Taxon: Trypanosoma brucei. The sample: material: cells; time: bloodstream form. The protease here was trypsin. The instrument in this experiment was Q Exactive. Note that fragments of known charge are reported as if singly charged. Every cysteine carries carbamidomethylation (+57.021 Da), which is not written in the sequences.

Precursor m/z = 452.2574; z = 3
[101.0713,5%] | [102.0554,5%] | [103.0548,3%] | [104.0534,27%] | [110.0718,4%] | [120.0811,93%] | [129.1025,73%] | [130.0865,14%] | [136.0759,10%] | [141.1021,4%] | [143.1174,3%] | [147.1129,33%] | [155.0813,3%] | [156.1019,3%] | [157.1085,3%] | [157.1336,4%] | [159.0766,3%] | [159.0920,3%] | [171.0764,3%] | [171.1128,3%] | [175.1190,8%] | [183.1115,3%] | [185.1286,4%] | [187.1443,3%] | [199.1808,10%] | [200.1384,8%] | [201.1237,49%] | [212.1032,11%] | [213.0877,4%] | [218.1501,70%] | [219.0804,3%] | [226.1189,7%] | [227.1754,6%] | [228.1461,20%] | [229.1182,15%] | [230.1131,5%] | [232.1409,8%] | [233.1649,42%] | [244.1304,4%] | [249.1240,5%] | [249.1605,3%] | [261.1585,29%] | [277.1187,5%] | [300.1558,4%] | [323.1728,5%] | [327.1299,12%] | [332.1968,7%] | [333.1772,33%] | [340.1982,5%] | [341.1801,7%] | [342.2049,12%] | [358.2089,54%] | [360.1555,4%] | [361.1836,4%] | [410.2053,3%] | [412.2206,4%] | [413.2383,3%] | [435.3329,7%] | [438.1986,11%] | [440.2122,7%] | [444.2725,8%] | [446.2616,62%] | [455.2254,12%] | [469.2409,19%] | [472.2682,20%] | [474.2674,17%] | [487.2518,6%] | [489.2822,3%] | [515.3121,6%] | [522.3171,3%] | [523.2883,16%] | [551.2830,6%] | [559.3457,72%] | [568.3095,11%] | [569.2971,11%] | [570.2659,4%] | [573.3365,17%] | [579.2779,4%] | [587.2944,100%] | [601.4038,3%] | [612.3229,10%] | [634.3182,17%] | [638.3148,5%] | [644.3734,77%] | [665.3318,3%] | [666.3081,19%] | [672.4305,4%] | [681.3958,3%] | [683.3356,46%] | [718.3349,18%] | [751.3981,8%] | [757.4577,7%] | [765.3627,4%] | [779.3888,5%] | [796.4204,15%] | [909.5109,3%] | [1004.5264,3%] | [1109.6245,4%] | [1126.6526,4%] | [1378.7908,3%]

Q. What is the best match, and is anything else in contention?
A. DIKPDNILLDAK
Confidence in the match: very high, 99%

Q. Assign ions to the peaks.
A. 129.1025 is y1-H2O | 130.0865 is y1-NH3 | 147.1129 is y1 | 200.1384 is y2-H2O | 201.1237 is a2 | 218.1501 is y2 | 229.1182 is b2 | 300.1558 is int. LDA | 327.1299 is int. PDN | 333.1772 is y3 | 341.1801 is int. KPD | 342.2049 is int. LLD | 413.2383 is int. LLDA | 440.2122 is int. PDNI | 446.2616 is y4 | 455.2254 is int. KPDN | 551.2830 is b5-H2O | 559.3457 is y5 | 569.2971 is b5 | 665.3318 is b6-H2O | 666.3081 is b6-NH3 | 672.4305 is y6 | 683.3356 is b6 | 779.3888 is b7-NH3 | 796.4204 is b7 | 909.5109 is b8 | 1109.6245 is y10-NH3 | 1126.6526 is y10

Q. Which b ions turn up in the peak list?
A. b2, b5, b6, b7 and b8.

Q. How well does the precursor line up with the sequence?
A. The deviation from the calculated m/z of 452.2574 is 0.0 ppm.

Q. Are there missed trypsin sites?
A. Count: 0.